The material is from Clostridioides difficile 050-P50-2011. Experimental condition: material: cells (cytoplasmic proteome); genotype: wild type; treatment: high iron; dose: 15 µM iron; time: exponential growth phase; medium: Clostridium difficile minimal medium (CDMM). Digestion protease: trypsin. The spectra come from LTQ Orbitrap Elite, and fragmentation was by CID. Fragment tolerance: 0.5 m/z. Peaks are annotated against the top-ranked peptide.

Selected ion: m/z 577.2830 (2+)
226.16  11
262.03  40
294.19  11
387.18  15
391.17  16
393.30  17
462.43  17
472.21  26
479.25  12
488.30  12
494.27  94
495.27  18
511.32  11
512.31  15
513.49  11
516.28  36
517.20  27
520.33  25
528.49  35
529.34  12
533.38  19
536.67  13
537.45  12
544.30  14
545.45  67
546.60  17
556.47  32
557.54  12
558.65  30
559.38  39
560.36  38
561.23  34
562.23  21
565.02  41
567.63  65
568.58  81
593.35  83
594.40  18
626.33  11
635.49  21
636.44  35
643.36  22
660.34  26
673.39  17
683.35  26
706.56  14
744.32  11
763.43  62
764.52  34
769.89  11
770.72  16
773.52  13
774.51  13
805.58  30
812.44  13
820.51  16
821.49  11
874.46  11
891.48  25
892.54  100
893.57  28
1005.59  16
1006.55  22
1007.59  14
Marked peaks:
294.19: y2+
393.30: y3+
494.27: y4+
593.35: y5+
706.56: y6+
763.43: y7+
892.54: y8+
520.33: y9++
262.03: b2+
391.17: b3+
660.34: b6+
874.46: y8-H2O+
544.30: b5-NH3+
643.36: b6-NH3+
744.32: b7-NH3+
568.58: parent-H2O++
495.27: y4+ 13C
594.40: y5+ 13C
764.52: y7+ 13C
893.57: y8+ 13C
Peptide candidates:
1. NM[Oxidation]EGIVTVM[Oxidation]K (confident)
PTMs: oxidation on M2 and oxidation on M9; Formula: C47H84N12O17S2; Precursor neutral mass: 1152.551 Da; Order not shown by the fragments: M9-K10